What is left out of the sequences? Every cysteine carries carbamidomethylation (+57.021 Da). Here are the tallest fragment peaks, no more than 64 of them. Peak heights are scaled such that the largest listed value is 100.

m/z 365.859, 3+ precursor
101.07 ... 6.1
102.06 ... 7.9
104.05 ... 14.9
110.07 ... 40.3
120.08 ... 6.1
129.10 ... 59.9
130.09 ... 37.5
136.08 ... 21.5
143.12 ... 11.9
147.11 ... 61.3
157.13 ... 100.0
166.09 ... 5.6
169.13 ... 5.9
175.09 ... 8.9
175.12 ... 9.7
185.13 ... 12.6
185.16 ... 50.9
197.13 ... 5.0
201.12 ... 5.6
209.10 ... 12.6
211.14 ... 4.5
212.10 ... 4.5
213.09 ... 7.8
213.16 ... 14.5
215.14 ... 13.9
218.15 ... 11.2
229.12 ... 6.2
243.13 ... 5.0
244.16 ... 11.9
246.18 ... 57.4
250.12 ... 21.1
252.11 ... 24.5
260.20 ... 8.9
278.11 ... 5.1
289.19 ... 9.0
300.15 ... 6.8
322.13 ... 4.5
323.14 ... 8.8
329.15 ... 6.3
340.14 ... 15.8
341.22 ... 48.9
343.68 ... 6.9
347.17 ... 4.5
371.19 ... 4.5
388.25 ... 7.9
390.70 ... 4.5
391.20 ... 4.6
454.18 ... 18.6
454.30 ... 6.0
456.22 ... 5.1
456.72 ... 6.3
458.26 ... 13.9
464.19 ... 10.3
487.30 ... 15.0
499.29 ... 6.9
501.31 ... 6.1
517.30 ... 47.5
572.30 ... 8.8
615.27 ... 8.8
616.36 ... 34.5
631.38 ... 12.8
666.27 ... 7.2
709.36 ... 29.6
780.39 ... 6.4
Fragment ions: 147.11 -> y1 +K, 246.18 -> y2 +V, 458.26 -> y4 +PD, 572.30 -> y5 +N, 709.36 -> y6 +H, 780.39 -> y7 +A, 390.70 -> y7++, 456.22 -> y8++ +M, 185.13 -> b2 +AI, 129.10 -> y1-H2O, 130.09 -> y1-NH3, 157.13 -> a2, 323.14 -> AHN internal, 340.14 -> MAH internal, 454.18 -> MAHN internal, 464.19 -> HNPD internal, 104.05 -> Imm-M, 110.07 -> Imm-H
Possible peptides: {"AIMAHNPDVK": "secure"}
Mods: none | Chemical formula: C47H78N14O14S | Calculated monoisotopic mass: 1094.5543 Da | Intensity explained: 48% | Bonds covered: 7 of 9

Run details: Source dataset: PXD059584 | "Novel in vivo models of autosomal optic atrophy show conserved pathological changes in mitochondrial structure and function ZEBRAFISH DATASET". The analysed material came from Danio rerio. The sample: material: larval heads. Protein digestion was performed with trypsin. The instrument used was Q Exactive. Peaks come from MaxQuant's processed lists, in which most multiply charged fragments are given as 1+.